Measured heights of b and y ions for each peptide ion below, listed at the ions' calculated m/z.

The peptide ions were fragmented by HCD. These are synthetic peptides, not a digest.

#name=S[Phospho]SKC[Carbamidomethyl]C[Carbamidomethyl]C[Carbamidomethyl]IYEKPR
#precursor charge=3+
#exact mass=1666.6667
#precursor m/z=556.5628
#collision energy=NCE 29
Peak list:
(175.119 5) "y1"
(200.637 4) "y3^2"
(265.158 2) "y4^2"
(272.172 16) "y2"
(346.690 18) "y5^2"
(383.133 8) "b3"
(400.267 20) "y3"
(403.232 5) "y6^2"
(483.247 5) "y7^2"
(529.309 48) "y4"
(563.263 14) "y8^2"
(643.278 100) "y9^2"
(692.373 91) "y5"
(703.194 2) "b5"
(707.325 7) "y10^2"
(750.841 5) "y11^2"
(805.457 12) "y6"
(863.225 6) "b6"
(965.487 6) "y7"
(976.309 3) "b7"
//

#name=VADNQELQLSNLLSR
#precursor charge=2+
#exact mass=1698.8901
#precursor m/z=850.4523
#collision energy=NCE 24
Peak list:
(171.113 8) "b2"
(175.119 12) "y1"
(262.151 51) "y2"
(286.140 7) "b3"
(375.235 35) "y3"
(400.183 14) "b4"
(488.319 17) "y4"
(528.241 23) "b5"
(602.362 29) "y5"
(650.865 3) "y11^2"
(657.284 26) "b6"
(689.394 100) "y6"
(707.886 10) "y12^2"
(765.400 10) "y13^2"
(770.368 20) "b7"
(800.918 8) "y14^2"
(802.478 86) "y7"
(898.427 20) "b8"
(930.537 94) "y8"
(1011.511 24) "b9"
(1043.621 80) "y9"
(1098.543 5) "b10"
(1172.663 57) "y10"
(1212.585 3) "b11"
(1300.722 17) "y11"
(1325.670 13) "b12"
(1414.765 4) "y12"
(1438.754 7) "b13"
(1525.786 2) "b14"
(1529.792 6) "y13"
(1600.829 1) "y14"
//

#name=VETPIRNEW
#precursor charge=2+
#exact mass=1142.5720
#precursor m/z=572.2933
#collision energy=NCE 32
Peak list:
(205.097 11) "y1"
(229.118 59) "b2"
(330.166 8) "b3"
(407.714 33) "y6^2"
(458.238 10) "y7^2"
(604.284 12) "y4"
(696.404 1) "b6"
(717.368 13) "y5"
(810.447 2) "b7"
(814.421 100) "y6"
(915.468 62) "y7"
(939.489 7) "b8"
(1044.511 12) "y8"
//

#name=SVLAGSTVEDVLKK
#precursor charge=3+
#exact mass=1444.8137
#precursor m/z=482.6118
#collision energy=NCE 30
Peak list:
(147.113 74) "y1"
(187.108 100) "b2"
(275.208 35) "y2"
(300.192 18) "b3"
(388.292 12) "y3"
(428.250 12) "b5"
(466.277 21) "y8^2"
(487.360 18) "y4"
(509.793 32) "y9^2"
(538.303 79) "y10^2"
(573.822 100) "y11^2"
(602.387 24) "y5"
(630.364 100) "y12^2"
(731.430 59) "y6"
(830.498 41) "y7"
(931.546 29) "y8"
(1018.578 12) "y9"
(1075.599 59) "y10"
(1146.636 21) "y11"
//

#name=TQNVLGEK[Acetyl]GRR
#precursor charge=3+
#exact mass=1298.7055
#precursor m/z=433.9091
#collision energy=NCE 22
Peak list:
(230.114 15) "b2"
(344.156 2) "b3"
(372.709 6) "y6^2"
(429.251 17) "y7^2"
(443.225 2) "b4"
(478.785 12) "y8^2"
(535.807 100) "y9^2"
(599.836 8) "y10^2"
//

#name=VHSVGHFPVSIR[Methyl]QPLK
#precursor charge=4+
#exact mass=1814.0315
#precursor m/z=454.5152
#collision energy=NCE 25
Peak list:
(147.113 9) "y1"
(237.135 18) "b2"
(309.161 28) "b6^2"
(351.226 12) "y9^3"
(357.250 2) "y3"
(382.696 12) "b7^2"
(400.248 7) "y10^3"
(428.274 3) "y7^2"
(431.222 1) "b8^2"
(445.935 4) "y11^3"
(464.942 9) "y12^3"
(477.808 6) "y8^2"
(480.257 5) "b5"
(486.937 10) "b13^3"
(497.965 2) "y13^3"
(526.335 100) "y9^2"
(526.975 41) "y14^3"
(556.983 6) "b15^3"
(572.662 15) "y15^3"
(599.869 20) "y10^2"
(617.315 22) "b6"
(668.398 1) "y11^2"
(696.909 9) "y12^2"
(729.902 1) "b13^2"
(764.384 4) "b7"
(855.541 7) "y7"
(954.609 1) "y8"
(1051.662 2) "y9"
//

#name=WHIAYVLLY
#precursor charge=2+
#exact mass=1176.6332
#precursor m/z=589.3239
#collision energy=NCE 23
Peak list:
(182.081 32) "y1"
(295.165 28) "y2"
(324.146 1) "b2"
(385.703 2) "b6^2"
(408.249 4) "y3"
(437.230 2) "b3"
(442.245 24) "b7^2"
(498.787 16) "b8^2"
(508.267 1) "b4"
(671.330 4) "b5"
(770.398 29) "b6"
(883.482 100) "b7"
(996.567 36) "b8"
//

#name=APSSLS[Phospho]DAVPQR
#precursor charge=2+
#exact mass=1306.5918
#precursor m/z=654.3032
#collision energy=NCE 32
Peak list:
(169.097 22) "b2"
(175.119 60) "y1"
(256.129 13) "b3"
(343.161 5) "b4"
(400.230 100) "y3"
(499.299 26) "y4"
(570.336 26) "y5"
(618.785 10) "y11^2"
(685.363 15) "y6"
(852.361 8) "y7"
(1139.509 9) "y10"
//